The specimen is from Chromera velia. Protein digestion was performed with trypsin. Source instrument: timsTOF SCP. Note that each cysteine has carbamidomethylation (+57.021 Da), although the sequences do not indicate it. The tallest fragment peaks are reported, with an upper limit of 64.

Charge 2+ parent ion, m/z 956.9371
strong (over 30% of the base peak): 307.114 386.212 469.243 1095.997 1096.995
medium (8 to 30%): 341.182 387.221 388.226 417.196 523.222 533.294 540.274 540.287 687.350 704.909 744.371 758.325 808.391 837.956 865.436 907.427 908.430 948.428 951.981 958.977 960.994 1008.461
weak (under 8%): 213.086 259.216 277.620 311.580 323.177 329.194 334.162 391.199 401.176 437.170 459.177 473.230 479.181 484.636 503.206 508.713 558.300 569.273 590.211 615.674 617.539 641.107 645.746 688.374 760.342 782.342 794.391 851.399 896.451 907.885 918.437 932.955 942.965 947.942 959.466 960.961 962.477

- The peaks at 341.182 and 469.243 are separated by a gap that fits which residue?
  The spacing comes out at 128.061. That corresponds to glutamine (Q), residue mass 128.059.

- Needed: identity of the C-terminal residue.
  It is arginine (R).

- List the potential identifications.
  PDKQAFGYTFPCDGPGR (prob. 0.99)

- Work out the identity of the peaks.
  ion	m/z
y_4	386.212
b_4	469.243
b_6	687.350
b_5	540.274
y_7	758.325
b_3	341.182
b_9	1008.461
precursor-17(2+)	948.428
b_8	907.427
b_7	744.371
y_3	329.194
b_2	213.086
precursor-18(2+)	947.942
b_10-18(2+)	569.273
b_3-18	323.177

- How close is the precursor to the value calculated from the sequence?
  Calc. m/z 956.9360, error +1.2 ppm.

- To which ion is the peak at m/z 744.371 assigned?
  m/z: 744.371 | Ion: b_7 | Description: the first 7 residues (PDKQAFG), charge 1+

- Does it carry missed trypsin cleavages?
  Count: 1. Location: after K3.

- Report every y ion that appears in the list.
  y3, y4 and y7.